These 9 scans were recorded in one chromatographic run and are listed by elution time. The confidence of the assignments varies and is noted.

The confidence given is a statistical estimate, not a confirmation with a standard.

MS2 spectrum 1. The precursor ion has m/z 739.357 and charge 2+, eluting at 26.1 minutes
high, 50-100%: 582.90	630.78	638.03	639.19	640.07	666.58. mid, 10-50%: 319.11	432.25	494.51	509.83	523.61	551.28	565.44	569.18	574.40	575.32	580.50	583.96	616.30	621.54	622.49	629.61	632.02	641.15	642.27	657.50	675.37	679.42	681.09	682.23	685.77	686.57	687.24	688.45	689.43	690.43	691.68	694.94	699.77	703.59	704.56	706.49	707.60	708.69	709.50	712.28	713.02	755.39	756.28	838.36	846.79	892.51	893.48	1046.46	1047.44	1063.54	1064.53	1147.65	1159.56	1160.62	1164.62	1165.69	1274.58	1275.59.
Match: AEITGNHDAHLN(deam)GK
Match confidence: almost certain, 99%
Mods: deamidation on N12; Intensity explained: 40%; Order not fixed by the main ion series: A1-I3, G5-N6, A9-H10
Interpreted peaks: 319.11 is y3 +N(deam)GK; 432.25 is y4 +L; 755.39 is y7 +DAH; 892.51 is y8 +H; 1063.54 is y10 +GN; 1164.62 is y11 +T; 582.90 is y11++; 838.36 is b8; 1046.46 is b10 +AH; 1159.56 is b11 +L; 1274.58 is b12 +N(deam); 638.03 is b12++; 666.58 is b13++ +G; 551.28 is y5-H2O; 569.18 is b6-NH3 or y5; 893.48 is y8 13C; 1047.44 is b10 13C; 1064.53 is y10 13C; 1160.62 is b11 13C; 1165.69 is y11 13C; 1275.59 is b12 13C

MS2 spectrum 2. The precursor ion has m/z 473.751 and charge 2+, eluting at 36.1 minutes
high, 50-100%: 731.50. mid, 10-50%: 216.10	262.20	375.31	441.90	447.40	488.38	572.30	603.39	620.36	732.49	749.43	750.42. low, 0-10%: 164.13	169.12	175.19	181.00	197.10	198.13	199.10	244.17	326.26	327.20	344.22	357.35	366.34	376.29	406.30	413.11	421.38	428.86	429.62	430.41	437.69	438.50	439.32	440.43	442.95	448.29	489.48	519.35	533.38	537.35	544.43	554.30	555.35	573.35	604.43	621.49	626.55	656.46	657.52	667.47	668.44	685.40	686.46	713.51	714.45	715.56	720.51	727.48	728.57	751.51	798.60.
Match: SQQDILSR
Match confidence: almost certain, 99%
Mods: none; Intensity explained: 61%; Order not fixed by the main ion series: S1-Q2
Interpreted peaks: 175.19 is y1 +R; 262.20 is y2 +S; 375.31 is y3 +L; 488.38 is y4 +I; 603.39 is y5 +D; 731.50 is y6 +Q; 216.10 is b2 +SQ; 344.22 is b3 +Q; 572.30 is b5 +DI; 685.40 is b6 +L; 244.17 is y2-H2O; 713.51 is y6-H2O; 714.45 is y6-NH3; 199.10 is b2-NH3; 326.26 is b3-H2O; 327.20 is b3-NH3; 554.30 is b5-H2O; 555.35 is b5-NH3; 667.47 is b6-H2O; 376.29 is y3 13C; 489.48 is y4 13C; 573.35 is b5 13C; 604.43 is y5 13C; 686.46 is b6 13C; 715.56 is y6-NH3 13C; 732.49 is y6 13C

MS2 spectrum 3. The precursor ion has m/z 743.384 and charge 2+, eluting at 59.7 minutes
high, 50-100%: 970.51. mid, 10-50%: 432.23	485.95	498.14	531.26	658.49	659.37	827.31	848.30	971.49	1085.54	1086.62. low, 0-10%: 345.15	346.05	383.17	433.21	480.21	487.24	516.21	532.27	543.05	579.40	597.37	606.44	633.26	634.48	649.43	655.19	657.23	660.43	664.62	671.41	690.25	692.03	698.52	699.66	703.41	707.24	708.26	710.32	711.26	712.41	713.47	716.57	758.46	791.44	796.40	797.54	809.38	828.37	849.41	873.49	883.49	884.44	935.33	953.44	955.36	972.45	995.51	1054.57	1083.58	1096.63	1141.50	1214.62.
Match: GLTEDPDVQVSGIR
Match confidence: almost certain, 99%
Mods: none; Intensity explained: 68%; Order not fixed by the main ion series: G1-L2, G12-R14
Interpreted peaks: 345.15 is y3 +GIR; 432.23 is y4 +S; 531.26 is y5 +V; 659.37 is y6 +Q; 758.46 is y7 +V; 873.49 is y8 +D; 970.51 is y9 +P; 485.95 is y9++; 1085.54 is y10 +D; 1214.62 is y11 +E; 658.49 is y12++ +T; 516.21 is b5; 827.31 is b8 +PDV; 955.36 is b9 +Q; 1054.57 is b10 +V; 1141.50 is b11 +S; 953.44 is y9-NH3; 649.43 is y12-H2O++; 383.17 is b4-H2O; 498.14 is b5-H2O; 710.32 is b7-H2O; 809.38 is b8-H2O; 433.21 is y4 13C; 660.43 is y6 13C; 828.37 is b8 13C; 971.49 is y9 13C; 1086.62 is y10 13C

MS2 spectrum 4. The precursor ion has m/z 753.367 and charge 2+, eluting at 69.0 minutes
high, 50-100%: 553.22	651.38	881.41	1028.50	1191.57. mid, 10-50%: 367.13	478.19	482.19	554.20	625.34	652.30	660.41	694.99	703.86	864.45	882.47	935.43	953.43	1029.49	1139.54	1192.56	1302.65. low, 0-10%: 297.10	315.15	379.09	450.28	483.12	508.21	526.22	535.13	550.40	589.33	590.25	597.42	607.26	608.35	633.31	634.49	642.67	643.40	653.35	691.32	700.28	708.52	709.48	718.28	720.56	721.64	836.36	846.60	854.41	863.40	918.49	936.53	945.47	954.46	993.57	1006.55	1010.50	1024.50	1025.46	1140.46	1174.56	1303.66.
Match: VSQYFQTVADYGK
Match confidence: almost certain, 99%
Mods: none; Intensity explained: 86%; Order not fixed by the main ion series: Q6-T7, G12-K13
Interpreted peaks: 367.13 is y3 +YGK; 482.19 is y4 +D; 553.22 is y5 +A; 652.30 is y6 +V; 881.41 is y8 +QT; 1028.50 is y9 +F; 1191.57 is y10 +Y; 660.41 is y11++ +Q; 703.86 is y12++ +S; 315.15 is b3 +VSQ; 478.19 is b4 +Y; 625.34 is b5 +F; 854.41 is b7 +QT; 953.43 is b8 +V; 1024.50 is b9 +A; 1139.54 is b10 +D; 1302.65 is b11 +Y; 535.13 is y5-H2O; 863.40 is y8-H2O; 864.45 is y8-NH3; 1010.50 is y9-H2O; 1174.56 is y10-NH3; 651.38 is y11-H2O++; 694.99 is y12-H2O++; 297.10 is b3-H2O; 607.26 is b5-H2O; 836.36 is b7-H2O; 935.43 is b8-H2O; 1006.55 is b9-H2O; 450.28 is a4; 597.42 is a5; 483.12 is y4 13C; 554.20 is y5 13C; 653.35 is y6 13C; 882.47 is y8 13C; 936.53 is b8-H2O 13C; 954.46 is b8 13C; 1025.46 is b9 13C; 1029.49 is y9 13C; 1140.46 is b10 13C; 1192.56 is y10 13C; 1303.66 is b11 13C

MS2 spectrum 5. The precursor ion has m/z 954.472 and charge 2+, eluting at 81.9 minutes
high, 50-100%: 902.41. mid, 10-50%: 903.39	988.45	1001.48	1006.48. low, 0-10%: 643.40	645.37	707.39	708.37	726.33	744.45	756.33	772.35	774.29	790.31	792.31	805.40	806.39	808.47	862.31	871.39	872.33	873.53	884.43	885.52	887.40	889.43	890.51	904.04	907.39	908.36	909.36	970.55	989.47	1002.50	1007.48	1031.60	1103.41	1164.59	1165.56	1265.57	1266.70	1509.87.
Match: SLVVDETYVPPPFSDDK
Match confidence: highly likely, 90%
Mods: none; Intensity explained: 82%; Order not fixed by the main ion series: S1-E6, P12-K17
Interpreted peaks: 708.37 is y6; 805.40 is y7 +P; 902.41 is y8 +P; 1001.48 is y9 +V; 1164.59 is y10 +Y; 1265.57 is y11 +T; 907.39 is b8; 1006.48 is b9 +V; 884.43 is y8-H2O; 889.43 is b8-H2O; 988.45 is b9-H2O; 806.39 is y7 13C; 885.52 is y8-H2O 13C; 890.51 is b8-H2O 13C; 903.39 is y8 13C; 908.36 is b8 13C; 1002.50 is y9 13C; 1007.48 is b9 13C; 1165.56 is y10 13C; 1266.70 is y11 13C

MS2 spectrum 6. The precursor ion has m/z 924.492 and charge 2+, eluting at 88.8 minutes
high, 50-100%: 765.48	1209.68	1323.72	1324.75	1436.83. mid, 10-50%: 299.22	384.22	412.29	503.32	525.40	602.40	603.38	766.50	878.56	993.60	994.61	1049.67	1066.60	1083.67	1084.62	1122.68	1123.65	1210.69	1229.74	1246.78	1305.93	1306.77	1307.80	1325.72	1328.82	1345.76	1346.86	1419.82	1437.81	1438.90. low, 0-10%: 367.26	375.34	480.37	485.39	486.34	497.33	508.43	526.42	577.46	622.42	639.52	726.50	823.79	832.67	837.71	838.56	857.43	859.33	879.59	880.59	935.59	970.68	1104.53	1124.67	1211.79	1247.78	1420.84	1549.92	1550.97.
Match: IANILNSEDLYVQDLK
Match confidence: almost certain, 99%
Mods: none; Intensity explained: 86%; Order not fixed by the main ion series: I1-A2, D14-K16
Interpreted peaks: 375.34 is y3 +DLK; 503.32 is y4 +Q; 602.40 is y5 +V; 765.48 is y6 +Y; 878.56 is y7 +L; 993.60 is y8 +D; 1122.68 is y9 +E; 1209.68 is y10 +S; 1323.72 is y11 +N; 1436.83 is y12 +L; 1549.92 is y13 +I; 832.67 is y14++ +N; 299.22 is b3 +IAN; 412.29 is b4 +I; 525.40 is b5 +L; 639.52 is b6 +N; 726.50 is b7 +S; 970.68 is b9 +ED; 1083.67 is b10 +L; 1246.78 is b11 +Y; 1345.76 is b12 +V; 485.39 is y4-H2O; 1104.53 is y9-H2O; 1306.77 is y11-NH3; 1419.82 is y12-NH3; 508.43 is b5-NH3; 622.42 is b6-NH3; 838.56 is b8-NH3; 1066.60 is b10-NH3; 1229.74 is b11-NH3; 1328.82 is b12-NH3; 603.38 is y5 13C; 766.50 is y6 13C; 879.59 is y7 13C; 994.61 is y8 13C; 1084.62 is b10 13C; 1123.65 is y9 13C; 1210.69 is y10 13C; 1247.78 is b11 13C; 1307.80 is y11-NH3 13C; 1324.75 is y11 13C; 1346.86 is b12 13C; 1420.84 is y12-NH3 13C; 1437.81 is y12 13C; 1550.97 is y13 13C

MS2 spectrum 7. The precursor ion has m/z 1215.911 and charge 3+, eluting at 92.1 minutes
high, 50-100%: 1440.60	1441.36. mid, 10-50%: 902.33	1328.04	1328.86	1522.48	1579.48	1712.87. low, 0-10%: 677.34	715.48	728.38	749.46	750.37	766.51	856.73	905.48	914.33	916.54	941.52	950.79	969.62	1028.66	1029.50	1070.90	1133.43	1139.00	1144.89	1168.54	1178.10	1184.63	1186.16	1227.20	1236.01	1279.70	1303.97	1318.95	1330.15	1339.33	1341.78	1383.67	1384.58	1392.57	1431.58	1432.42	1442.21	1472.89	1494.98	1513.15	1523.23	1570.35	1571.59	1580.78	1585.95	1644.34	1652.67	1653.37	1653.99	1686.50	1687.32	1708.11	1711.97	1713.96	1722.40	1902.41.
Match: NVQFNYPQPSVTDVTQN(deam)SFHN(deam)YFGGSEIVVAGK
Match confidence: highly likely, 85%
Other contenders: NVQFNYPQPSVTDVTQ(deam)NSFHN(deam)YFGGSEIVVAGK [less likely, 10%]
The fragments leave the site open.
Mods: deamidation on N17 and deamidation on N21; Intensity explained: 48%; Order not fixed by the main ion series: N1-F4, P7-Q8, V11-Q16, S18-H20, N21-F23, G24-S26, E27-V30, A31-K33
Interpreted peaks, assuming the first: 715.48 is y7; 916.54 is y10 +GGS; 1341.78 is y13 +N(deam)YF; 1712.87 is y16 +SFH; 914.33 is y17++ +N(deam); 1236.01 is y23++; 1279.70 is y24++ +S; 1328.04 is y25++ +P; 1440.60 is y27++ +PQ; 1522.48 is y28++ +Y; 1579.48 is y29++ +N; 766.51 is b6; 1686.50 is b30++; 1431.58 is y27-H2O++; 749.46 is b6-NH3; 750.37 is b6-NH3 13C; 1713.96 is y16 13C

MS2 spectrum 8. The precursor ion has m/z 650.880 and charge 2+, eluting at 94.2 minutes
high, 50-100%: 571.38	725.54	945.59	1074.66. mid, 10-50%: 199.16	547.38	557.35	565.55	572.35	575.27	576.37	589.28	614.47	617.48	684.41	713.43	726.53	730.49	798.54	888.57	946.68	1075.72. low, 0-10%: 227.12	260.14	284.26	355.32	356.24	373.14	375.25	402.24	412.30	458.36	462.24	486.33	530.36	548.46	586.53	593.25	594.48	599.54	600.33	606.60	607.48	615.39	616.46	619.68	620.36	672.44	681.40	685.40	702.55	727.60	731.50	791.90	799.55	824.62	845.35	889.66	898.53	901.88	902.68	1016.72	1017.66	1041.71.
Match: LIEFNIPVDLK
Match confidence: almost certain, 99%
Mods: none; Intensity explained: 55%; Order not fixed by the main ion series: P7-V8, L10-K11
Interpreted peaks: 260.14 is y2 +LK; 375.25 is y3 +D; 571.38 is y5 +PV; 684.41 is y6 +I; 798.54 is y7 +N; 945.59 is y8 +F; 1074.66 is y9 +E; 594.48 is y10++ +I; 227.12 is b2 +LI; 356.24 is b3 +E; 617.48 is b5 +FN; 730.49 is b6 +I; 1041.71 is b9 +PVD; 486.33 is b4-NH3; 600.33 is b5-NH3; 713.43 is b6-NH3; 199.16 is a2; 702.55 is a6; 572.35 is y5 13C; 685.40 is y6 13C; 731.50 is b6 13C; 946.68 is y8 13C; 1075.72 is y9 13C

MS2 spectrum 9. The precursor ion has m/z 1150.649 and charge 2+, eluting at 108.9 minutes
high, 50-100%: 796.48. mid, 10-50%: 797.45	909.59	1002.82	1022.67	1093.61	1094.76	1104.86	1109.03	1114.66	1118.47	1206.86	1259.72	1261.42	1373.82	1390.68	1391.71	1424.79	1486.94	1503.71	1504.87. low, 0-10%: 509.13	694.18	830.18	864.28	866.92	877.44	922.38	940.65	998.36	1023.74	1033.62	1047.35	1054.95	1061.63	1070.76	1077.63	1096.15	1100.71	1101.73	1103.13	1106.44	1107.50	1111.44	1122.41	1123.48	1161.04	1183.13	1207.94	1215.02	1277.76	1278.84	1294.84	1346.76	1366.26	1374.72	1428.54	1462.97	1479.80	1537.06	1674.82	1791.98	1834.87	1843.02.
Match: IYSN(deam)QSALESLALIPLQTPLK
Match confidence: more likely than not, 70%
Other contenders: IYSNQ(deam)SALESLALIPLQTPLK [less likely, 20%]
Interpreted peaks, assuming the first: 796.48 is y7; 909.59 is y8 +I; 1022.67 is y9 +L; 1093.61 is y10 +A; 1206.86 is y11 +L; 694.18 is b6; 1391.71 is b13; 1504.87 is b14 +I; 1843.02 is b17 +PLQ; 1373.82 is b13-H2O; 1486.94 is b14-H2O; 797.45 is y7 13C; 1023.74 is y9 13C; 1094.76 is y10 13C; 1207.94 is y11 13C

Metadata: The peptides come from proteins digested with trypsin. Spectra were acquired by CID fragmentation; the instrument was LTQ Orbitrap Velos. Fragment m/z values are accurate only to about 0.5.